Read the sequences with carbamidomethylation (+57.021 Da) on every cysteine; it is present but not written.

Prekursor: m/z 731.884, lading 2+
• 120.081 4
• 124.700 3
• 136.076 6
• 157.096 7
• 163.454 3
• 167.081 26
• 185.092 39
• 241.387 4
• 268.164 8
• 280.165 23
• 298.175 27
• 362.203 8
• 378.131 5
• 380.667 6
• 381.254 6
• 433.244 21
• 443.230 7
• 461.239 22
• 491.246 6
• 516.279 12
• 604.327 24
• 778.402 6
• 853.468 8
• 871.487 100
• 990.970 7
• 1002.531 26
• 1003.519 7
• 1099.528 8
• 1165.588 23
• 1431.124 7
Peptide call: PSIYMPAVLEGTGK
Confidence in the match: near certain, 99%
Other candidates: -
Mods: none
Elemental formula: C66H107N15O20S
Share of listed intensity explained: 83%
Bond coverage: 7 of 13
Protein match: Hyaluronidase-1 (HYAL1, Q12794)
Location: 244-257
Organism: Homo sapiens
Neutral mass: 1461.753 Da
Fragment matches: y4 362.203 | y5 491.246 | y6 604.327 | y9 871.487 | y10 1002.531 | y11 1165.588 | b2 185.092 | b3 298.175 | b4 461.239 | y9-18 853.468 | b2-18 167.081 | b3-18 280.165 | b4-18 443.230 | a2 157.096 | a4 433.244 | int(PAV) 268.164 | immonium Y 136.076

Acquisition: The sample was obtained from Homo sapiens. The spectra were recorded with HCD fragmentation.